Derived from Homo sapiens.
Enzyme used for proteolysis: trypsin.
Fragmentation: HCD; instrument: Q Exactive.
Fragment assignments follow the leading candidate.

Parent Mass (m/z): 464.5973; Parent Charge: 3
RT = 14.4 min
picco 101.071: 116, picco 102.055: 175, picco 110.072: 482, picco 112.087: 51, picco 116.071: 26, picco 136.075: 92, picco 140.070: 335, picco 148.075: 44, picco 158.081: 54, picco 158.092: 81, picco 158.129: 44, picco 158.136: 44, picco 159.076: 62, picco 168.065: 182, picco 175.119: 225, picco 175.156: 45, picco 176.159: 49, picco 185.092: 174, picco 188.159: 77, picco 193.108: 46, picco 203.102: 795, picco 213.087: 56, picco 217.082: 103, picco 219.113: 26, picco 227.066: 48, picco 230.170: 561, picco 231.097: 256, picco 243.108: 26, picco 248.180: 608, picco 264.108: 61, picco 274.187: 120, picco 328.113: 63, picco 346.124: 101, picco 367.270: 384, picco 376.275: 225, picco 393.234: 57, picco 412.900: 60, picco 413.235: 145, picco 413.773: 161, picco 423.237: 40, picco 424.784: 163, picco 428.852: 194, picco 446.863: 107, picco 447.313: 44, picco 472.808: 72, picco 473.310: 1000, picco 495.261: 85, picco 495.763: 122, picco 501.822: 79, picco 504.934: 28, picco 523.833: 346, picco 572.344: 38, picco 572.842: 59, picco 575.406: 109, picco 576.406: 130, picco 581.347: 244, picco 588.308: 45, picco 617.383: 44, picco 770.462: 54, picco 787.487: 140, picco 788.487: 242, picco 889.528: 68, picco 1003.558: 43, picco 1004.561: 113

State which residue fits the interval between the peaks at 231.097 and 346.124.
A difference of 115.027 is observed; it matches aspartate (D), residue mass 115.027.

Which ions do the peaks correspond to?
y4^2 473.31
a2 203.10
tag ion 230.17
y2^2 367.27
y5^2 523.83
b2 231.10
y6^2 581.35
y1 376.28
immonium E 102.06
y3^2 424.78
b3 346.12
b3-H2O 328.11
b2-H2O 213.09
y6-H2O^2 572.34

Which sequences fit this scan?
  TEDTPDK[TMT6plex]K[TMT6plex] (very high)